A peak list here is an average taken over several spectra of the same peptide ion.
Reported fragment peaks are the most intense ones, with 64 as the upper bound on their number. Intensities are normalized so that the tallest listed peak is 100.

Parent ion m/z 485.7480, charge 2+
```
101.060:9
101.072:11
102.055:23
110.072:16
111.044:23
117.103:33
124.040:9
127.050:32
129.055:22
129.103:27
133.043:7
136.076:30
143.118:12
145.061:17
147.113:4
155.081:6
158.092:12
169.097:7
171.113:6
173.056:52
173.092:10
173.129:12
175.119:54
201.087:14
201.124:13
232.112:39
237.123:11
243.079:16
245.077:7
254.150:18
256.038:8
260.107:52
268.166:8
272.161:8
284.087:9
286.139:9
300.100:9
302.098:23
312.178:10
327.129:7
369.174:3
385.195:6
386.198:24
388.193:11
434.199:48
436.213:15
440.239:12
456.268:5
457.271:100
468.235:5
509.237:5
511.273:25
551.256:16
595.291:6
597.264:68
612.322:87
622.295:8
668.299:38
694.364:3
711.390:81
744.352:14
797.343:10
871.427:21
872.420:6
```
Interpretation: VC(+57.02)VTAQHR
Confidence in the match: high, 99%
Other candidates: none
Mods: carbamidomethylation on C2; Formula: C39H67N15O12S; Theoretical neutral mass: 969.4814 Da; Intensity explained: 37%; Cleavages seen: 7 of 7; Protein: UDP-N-acetylglucosamine 2-epimerase (wecB, P27828); Location: 33-40; Organism: Escherichia coli; Order not fixed by the main ion series: none
Assigned peaks:
| m/z | ion |
|---|---|
| 101.072 | imm Q |
| 110.072 | imm H |
| 133.043 | imm C(cam) |
| 158.092 | y1-NH3+ |
| 175.119 | y1+ |
| 232.112 | a2+ |
| 254.150 | int(VTA-H2O) |
| 260.107 | b2+ |
| 272.161 | int(VTA) |
| 312.178 | y2+ |
| 436.213 | y7++ |
| 440.239 | y3+ |
| 511.273 | y4+ |
| 595.291 | y5-NH3+ |
| 612.322 | y5+ |
| 694.364 | y6-NH3+ |
| 711.390 | y6+ |
| 871.427 | y7+ |
| 872.420 | y7+ 13C |

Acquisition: Sample from Escherichia coli. Fragmentation technique: HCD.